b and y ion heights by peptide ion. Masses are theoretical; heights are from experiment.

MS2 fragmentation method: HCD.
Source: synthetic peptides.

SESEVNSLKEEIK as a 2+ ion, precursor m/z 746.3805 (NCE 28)
147.113   0.378 "y1+"
217.082   0.884 "b2+"
260.197   0.500 "y2+"
304.114   0.225 "b3+"
389.239   0.176 "y3+"
433.157   0.319 "b4+"
480.772   0.055 "y8++"
518.282   0.242 "y4+"
530.306   0.203 "y9++"
532.225   0.069 "b5+"
594.827   0.064 "y10++"
638.343   0.831 "y11++"
646.377   0.309 "y5+"
702.864   0.068 "y12++"
759.461   0.138 "y6+"
846.493   0.325 "y7+"
960.536   1.000 "y8+"
1059.604   0.519 "y9+"
1103.521   0.141 "b10+"
1188.647   0.163 "y10+"
1232.564   0.426 "b11+"
1275.679   0.562 "y11+"

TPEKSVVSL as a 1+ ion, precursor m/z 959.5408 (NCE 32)
199.108   0.220 "b2+"
328.150   0.329 "b3+"
456.245   0.590 "b4+"
543.277   0.500 "b5+"
632.398   0.225 "y6+"
642.346   0.735 "b6+"
741.414   1.000 "b7+"
828.446   0.261 "b8+"

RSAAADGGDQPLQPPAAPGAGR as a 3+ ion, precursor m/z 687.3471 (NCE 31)
175.119   0.006 "y1+"
229.130   0.015 "y5++"
232.140   0.004 "y2+"
244.140   0.004 "b2+"
264.648   0.003 "y6++"
286.643   0.005 "b6++"
300.167   0.003 "y7++"
315.154   0.004 "b7++"
315.178   0.005 "b3+"
343.664   0.009 "b8++"
348.693   0.115 "y8++"
360.199   0.009 "y4+"
386.215   0.029 "b4+"
397.219   0.571 "y9++"
401.178   0.058 "b9++"
457.252   0.183 "y5+"
465.207   0.086 "b10++"
513.734   0.116 "b11++"
528.289   0.034 "y6+"
566.317   0.015 "y12++"
570.276   0.021 "b12++"
572.279   0.101 "b6+"
599.326   0.041 "y7+"
629.300   0.024 "b7+"
634.305   0.016 "b13++"
682.831   0.008 "b14++"
686.322   0.041 "b8+"
687.860   0.029 "y14++"
696.379   0.195 "y8+"
793.432   1.000 "y9+"
801.349   0.192 "b9+"
921.490   0.103 "y10+"
929.407   0.538 "b10+"
1034.574   0.014 "y11+"
1131.627   0.018 "y12+"
1139.544   0.079 "b12+"
1267.603   0.139 "b13+"

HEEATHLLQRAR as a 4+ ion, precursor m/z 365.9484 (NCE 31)
175.119   0.135 "y1+"
215.138   0.006 "y5+++"
246.156   0.069 "y2+"
265.662   0.037 "y4++"
267.109   0.264 "b2+"
298.519   0.291 "y7+++"
322.204   0.376 "y5++"
332.202   0.040 "y8+++"
353.151   0.066 "b6++"
355.881   0.019 "y9+++"
378.746   1.000 "y6++"
396.151   0.194 "b3+"
402.257   0.010 "y3+"
409.693   0.026 "b7++"
447.275   0.448 "y7++"
467.188   0.164 "b4+"
497.799   0.109 "y8++"
530.316   0.038 "y4+"
533.317   0.136 "y9++"
568.236   0.085 "b5+"
597.839   0.046 "y10++"
643.400   0.059 "y5+"
705.295   0.022 "b6+"
756.484   0.022 "y6+"

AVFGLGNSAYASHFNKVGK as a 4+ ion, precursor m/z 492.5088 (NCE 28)
147.113   0.144 "y1+"
171.113   0.455 "b2+"
204.134   0.108 "y2+"
303.203   0.055 "y3+"
318.181   0.133 "b3+"
375.203   0.085 "b4+"
384.205   0.094 "y10+++"
415.238   0.068 "y7++"
458.754   0.120 "y8++"
488.287   0.040 "b5+"
494.272   0.330 "y9++"
531.611   0.044 "y15+++"
575.804   1.000 "y10++"
599.641   0.194 "y17+++"
611.322   0.340 "y11++"
654.838   0.333 "y12++"
659.351   0.038 "b7+"
692.409   0.068 "y6+"
711.860   0.113 "y13++"
740.371   0.552 "y14++"
746.383   0.070 "b8+"
796.913   0.156 "y15++"
817.420   0.113 "b9+"
825.423   0.229 "y16++"
829.468   0.033 "y7+"
916.500   0.059 "y8+"
987.537   0.031 "y9+"
1150.600   0.032 "y10+"

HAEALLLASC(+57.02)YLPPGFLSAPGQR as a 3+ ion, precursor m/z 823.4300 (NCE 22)
175.119   0.005 "y1+"
409.183   0.005 "b4+"
410.240   0.011 "b8++"
453.756   0.013 "b9++"
457.252   0.054 "y4+"
515.277   0.009 "y10++"
522.267   0.008 "b5+"
528.289   0.017 "y5+"
533.771   0.020 "b10++"
563.804   1.000 "y11++"
615.303   0.157 "b11++"
620.346   0.040 "y12++"
635.351   0.019 "b6+"
671.845   0.101 "b12++"
701.878   0.004 "y13++"
720.371   0.027 "b13++"
728.405   0.028 "y7+"
748.435   0.040 "b7+"
797.408   0.005 "b15++"
819.472   0.029 "b8+"
870.943   0.018 "b16++"
875.473   0.009 "y8+"
906.504   0.019 "b9+"
927.485   0.015 "b17++"
932.495   0.009 "y9+"
971.001   0.008 "b18++"
1029.548   0.060 "y10+"
1030.553   0.034 "y19++"
1066.535   0.015 "b10+"
1126.600   0.346 "y11+"
1229.598   0.054 "b11+"
1239.684   0.012 "y12+"
1342.682   0.181 "b12+"
1402.748   0.007 "y13+"

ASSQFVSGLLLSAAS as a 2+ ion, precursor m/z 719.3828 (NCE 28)
106.050   0.394 "y1+"
159.076   0.674 "b2+"
177.087   0.886 "y2+"
248.124   0.172 "y3+"
335.156   0.325 "y4+"
374.167   0.246 "b4+"
448.240   0.374 "y5+"
521.235   0.520 "b5+"
561.324   0.635 "y6+"
620.304   0.759 "b6+"
877.441   0.874 "b9+"
990.525   1.000 "b10+"
1103.609   0.308 "b11+"

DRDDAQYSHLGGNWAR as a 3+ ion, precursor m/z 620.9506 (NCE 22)
123.582   0.005 "y2++"
175.119   0.067 "y1+"
246.156   0.017 "y2+"
351.146   0.024 "b6++"
387.162   0.023 "b3+"
432.678   0.034 "b7++"
455.736   0.203 "y8++"
476.194   0.033 "b8++"
499.252   0.090 "y9++"
502.189   0.103 "b4+"
544.723   0.763 "b9++"
580.783   0.044 "y10++"
601.265   1.000 "b10++"
603.300   0.094 "y5+"
629.776   0.127 "b11++"
658.287   0.022 "b12++"
660.321   0.852 "y6+"
680.331   0.174 "y12++"
701.285   0.086 "b6+"
715.308   0.030 "b13++"
737.845   0.034 "y13++"
773.405   0.341 "y7+"
795.358   0.061 "y14++"
808.348   0.024 "b14++"
843.866   0.068 "b15++"
864.348   0.050 "b7+"
951.380   0.133 "b8+"
997.496   0.028 "y9+"